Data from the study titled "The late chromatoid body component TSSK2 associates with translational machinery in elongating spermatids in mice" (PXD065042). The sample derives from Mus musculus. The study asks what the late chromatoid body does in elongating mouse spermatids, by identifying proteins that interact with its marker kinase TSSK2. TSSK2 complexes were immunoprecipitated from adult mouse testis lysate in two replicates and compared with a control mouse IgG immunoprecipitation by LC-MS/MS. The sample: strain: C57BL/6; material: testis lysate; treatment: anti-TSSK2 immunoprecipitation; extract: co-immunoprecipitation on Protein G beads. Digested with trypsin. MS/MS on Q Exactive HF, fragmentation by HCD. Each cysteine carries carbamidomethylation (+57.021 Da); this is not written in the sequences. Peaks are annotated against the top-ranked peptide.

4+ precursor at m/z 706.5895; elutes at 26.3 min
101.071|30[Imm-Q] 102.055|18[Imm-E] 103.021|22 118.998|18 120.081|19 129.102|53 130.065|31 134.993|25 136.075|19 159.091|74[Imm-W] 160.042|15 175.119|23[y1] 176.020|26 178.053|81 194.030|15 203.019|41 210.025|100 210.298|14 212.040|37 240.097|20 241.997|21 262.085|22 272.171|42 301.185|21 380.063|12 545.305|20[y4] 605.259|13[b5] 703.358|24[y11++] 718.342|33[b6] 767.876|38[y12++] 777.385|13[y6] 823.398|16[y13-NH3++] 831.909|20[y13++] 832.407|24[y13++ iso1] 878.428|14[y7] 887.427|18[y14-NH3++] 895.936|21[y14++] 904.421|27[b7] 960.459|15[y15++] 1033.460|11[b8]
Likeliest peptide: VKDM[Oxidation]DLWEQQEEERITTMQLER
Conf.: 0.99
Chemical formula: C118H191N33O43S2
Calculated mass: 2822.3215 Da
Mass error: +2.6 ppm
Intensity explained: 41%
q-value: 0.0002
Taxon: Mus musculus
Observed mass: 2822.329 Da